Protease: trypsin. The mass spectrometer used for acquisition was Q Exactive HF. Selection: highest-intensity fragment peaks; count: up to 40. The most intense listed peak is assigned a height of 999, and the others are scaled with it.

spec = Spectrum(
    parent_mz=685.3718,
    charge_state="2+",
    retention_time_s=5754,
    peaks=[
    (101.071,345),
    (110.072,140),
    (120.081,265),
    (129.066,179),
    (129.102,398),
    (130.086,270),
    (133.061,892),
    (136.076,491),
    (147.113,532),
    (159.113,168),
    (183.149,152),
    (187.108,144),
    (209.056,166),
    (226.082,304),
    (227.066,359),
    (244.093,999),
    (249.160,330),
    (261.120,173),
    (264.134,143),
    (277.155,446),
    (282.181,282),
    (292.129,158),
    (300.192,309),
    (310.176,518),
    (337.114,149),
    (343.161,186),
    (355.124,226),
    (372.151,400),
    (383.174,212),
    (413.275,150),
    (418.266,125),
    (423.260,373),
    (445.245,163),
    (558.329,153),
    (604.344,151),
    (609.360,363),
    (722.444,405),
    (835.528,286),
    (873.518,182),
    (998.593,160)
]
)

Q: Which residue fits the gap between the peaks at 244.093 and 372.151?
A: They sit 128.058 apart, and that matches glutamine (Q) (residue mass 128.059).

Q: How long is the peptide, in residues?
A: Number of residues: 11.

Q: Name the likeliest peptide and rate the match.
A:
#1 DQQYILSVLYK	99%

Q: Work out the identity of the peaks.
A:
  244.09 b_2
  147.11 y_1
  310.18 y_2
  136.08 imm. Y
  277.16 int(YI)
  722.44 y_6
  372.15 b_3
  129.10 y_1-H2O
  423.26 y_3
  609.36 y_5
  227.07 b_2-NH3
  101.07 imm. Q
  249.16 int(YI-CO)
  300.19 int(LSV)
  226.08 b_2-H2O
  835.53 y_7
  282.18 int(LSV-H2O)
  130.09 y_1-NH3
  355.12 b_3-NH3
  159.11 int(SV-CO)
  998.59 y_8
  292.13 int(QY)
  413.28 int(ILSV)
  187.11 int(SV)
  264.13 int(QY-CO)
  418.27 y_7 2+

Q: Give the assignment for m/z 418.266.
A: The ion observed at m/z 418.266 is y_7 2+. It represents the last 7 residues (ILSVLYK), charge 2+.

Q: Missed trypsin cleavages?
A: Missed sites: 0.